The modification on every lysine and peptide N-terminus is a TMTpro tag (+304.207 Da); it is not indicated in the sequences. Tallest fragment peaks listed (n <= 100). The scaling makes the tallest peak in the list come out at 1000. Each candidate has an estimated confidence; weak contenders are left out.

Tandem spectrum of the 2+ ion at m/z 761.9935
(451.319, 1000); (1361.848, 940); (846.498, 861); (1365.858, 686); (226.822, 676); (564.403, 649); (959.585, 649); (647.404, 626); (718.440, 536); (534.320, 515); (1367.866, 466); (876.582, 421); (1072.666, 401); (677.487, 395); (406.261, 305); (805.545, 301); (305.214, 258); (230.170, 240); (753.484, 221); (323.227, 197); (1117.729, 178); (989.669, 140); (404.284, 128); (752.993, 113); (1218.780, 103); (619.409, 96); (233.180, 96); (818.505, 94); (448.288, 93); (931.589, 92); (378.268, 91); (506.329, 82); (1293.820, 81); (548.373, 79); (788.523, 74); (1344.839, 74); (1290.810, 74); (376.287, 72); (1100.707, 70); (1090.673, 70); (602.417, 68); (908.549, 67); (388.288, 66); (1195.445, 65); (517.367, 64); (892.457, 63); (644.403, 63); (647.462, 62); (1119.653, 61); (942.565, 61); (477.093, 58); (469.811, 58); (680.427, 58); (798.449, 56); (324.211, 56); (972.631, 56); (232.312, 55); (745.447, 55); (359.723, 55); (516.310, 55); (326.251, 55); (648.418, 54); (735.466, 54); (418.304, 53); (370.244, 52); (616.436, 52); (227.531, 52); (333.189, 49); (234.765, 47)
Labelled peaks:
| m/z | ion |
|---|---|
| 451.319 | y1 +K |
| 564.403 | y2 +I |
| 677.487 | y3 +I |
| 805.545 | y4 +Q |
| 876.582 | y5 +A |
| 989.669 | y6 +L |
| 1117.729 | y7 +Q |
| 406.261 | b1 +T |
| 534.320 | b2 +Q |
| 647.404 | b3 +L |
| 718.440 | b4 +A |
| 846.498 | b5 +Q |
| 959.585 | b6 +I |
| 1072.666 | b7 +I |
| 788.523 | y4-NH3 |
| 972.631 | y6-NH3 |
| 1100.707 | y7-NH3 |
| 516.310 | b2-H2O |
| 942.565 | b6-NH3 |
| 378.268 | a1 |
| 506.329 | a2 |
| 619.409 | a3 |
| 818.505 | a5 |
| 931.589 | a6 |
| 752.993 | p-H2O^2 |
| 753.484 | p-NH3^2 |
| 305.214 | cleaved tag |
Shortlist:
1. TQLAQIIK - almost certain
PTMs: only the fixed ones; Calculated mass: 1521.9740 Da; Mass error: -1.0 ppm; Share of listed intensity explained: 60%; Bonds covered: 7 of 7; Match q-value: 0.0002; Protein: Copper-transporting ATPase copA (copA, Q6ML02); Protein's organism: Bdellovibrio bacteriovorus; Neutral mass: 1521.972 Da

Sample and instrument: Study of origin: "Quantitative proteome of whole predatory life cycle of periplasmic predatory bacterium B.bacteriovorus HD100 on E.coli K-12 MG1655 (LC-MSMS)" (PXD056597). The origin of the sample is Bdellovibrio bacteriovorus HD100. Experimental condition: strain: HD100 and K-12 MG1655; material: cell pellet; genotype: wild type; medium: Ca/HEPES buffer. Proteins were proteolysed with trypsin. What were the spectra measured on? Orbitrap Fusion Lumos.